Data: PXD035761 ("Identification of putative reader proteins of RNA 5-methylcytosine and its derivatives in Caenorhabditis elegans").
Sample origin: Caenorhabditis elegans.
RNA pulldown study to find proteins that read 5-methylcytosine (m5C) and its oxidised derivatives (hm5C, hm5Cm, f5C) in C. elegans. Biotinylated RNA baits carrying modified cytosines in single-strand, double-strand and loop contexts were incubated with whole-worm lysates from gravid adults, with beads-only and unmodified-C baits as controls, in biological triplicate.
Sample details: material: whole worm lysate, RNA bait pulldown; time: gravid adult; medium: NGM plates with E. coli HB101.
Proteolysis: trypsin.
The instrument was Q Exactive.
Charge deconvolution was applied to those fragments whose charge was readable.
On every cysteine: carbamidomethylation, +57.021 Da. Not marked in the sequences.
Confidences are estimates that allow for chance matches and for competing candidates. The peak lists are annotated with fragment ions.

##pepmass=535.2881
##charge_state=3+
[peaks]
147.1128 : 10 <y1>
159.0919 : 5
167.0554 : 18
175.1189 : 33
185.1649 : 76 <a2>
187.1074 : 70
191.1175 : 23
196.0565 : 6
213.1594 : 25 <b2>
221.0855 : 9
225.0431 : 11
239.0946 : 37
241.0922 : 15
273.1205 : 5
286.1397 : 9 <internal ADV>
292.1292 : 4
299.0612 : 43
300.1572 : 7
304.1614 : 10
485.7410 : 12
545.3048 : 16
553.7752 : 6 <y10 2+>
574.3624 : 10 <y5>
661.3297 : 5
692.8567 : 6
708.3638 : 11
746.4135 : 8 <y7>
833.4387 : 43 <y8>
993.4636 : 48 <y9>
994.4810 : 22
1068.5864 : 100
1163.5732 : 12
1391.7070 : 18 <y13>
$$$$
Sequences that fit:
1) VLADVICSGDGTLRK | 0.99
Mods: only the fixed ones
Formula: C67H118N20O23S
Error: +1.6 ppm
Intensity explained: 34%
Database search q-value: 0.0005
Precursor neutral mass: 1602.842 Da
Residues whose order the peaks leave open: V1-L2, A3-V5, G9-D10, G11-R14